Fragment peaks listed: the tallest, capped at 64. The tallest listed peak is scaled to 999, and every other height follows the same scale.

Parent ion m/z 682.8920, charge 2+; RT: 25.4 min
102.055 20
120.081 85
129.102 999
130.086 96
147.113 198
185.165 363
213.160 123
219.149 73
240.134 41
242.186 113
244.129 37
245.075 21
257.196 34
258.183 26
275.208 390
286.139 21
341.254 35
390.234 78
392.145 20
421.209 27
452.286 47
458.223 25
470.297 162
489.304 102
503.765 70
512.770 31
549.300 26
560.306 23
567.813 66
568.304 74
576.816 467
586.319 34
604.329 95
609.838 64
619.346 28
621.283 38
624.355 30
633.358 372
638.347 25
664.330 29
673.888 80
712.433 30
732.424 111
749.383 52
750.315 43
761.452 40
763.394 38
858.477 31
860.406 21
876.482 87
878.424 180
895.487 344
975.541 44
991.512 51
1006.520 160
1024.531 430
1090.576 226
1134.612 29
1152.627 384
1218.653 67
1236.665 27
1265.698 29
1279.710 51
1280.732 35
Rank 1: VLKEYKDVDKK (almost certain)
Chemical formula: C62H105N15O19 | Calculated mass: 1363.7711 Da | Protein match: Adenylyl cyclase-associated protein 1 (CAP1, Q01518) | Position in protein: 168-178 | Observed mass: 1363.769 Da | Order not shown by the fragments: none
Fragment annotation: 102.06 = imm. E, 129.10 = y1-H2O, 130.09 = y1-NH3, 147.11 = y1, 185.17 = a2, 213.16 = b2, 242.19 = internal LK, 244.13 = internal KD, 257.20 = y2-H2O, 258.18 = y2-NH3, 275.21 = y2, 341.25 = b3, 390.23 = y3, 421.21 = internal KEY, 452.29 = b4-H2O, 458.22 = internal KDVD, 470.30 = b4, 489.30 = y4, 503.77 = y8-H2O++, 512.77 = y8++, 549.30 = internal KEYK, 567.81 = y9-H2O++, 568.30 = y9-NH3++, 576.82 = y9++, 586.32 = y5-H2O, 604.33 = y5, 609.84 = b10++, 624.36 = y10-H2O++, 633.36 = b5, 673.89 = parent-H2O++, 732.42 = y6, 761.45 = b6, 858.48 = b7-H2O, 876.48 = b7, 895.49 = y7, 975.54 = b8, 1006.52 = y8-H2O, 1024.53 = y8, 1090.58 = b9, 1134.61 = y9-H2O, 1152.63 = y9, 1265.70 = y10

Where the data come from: organism=Homo sapiens. The digestion used trypsin. The peptide ions were fragmented by HCD.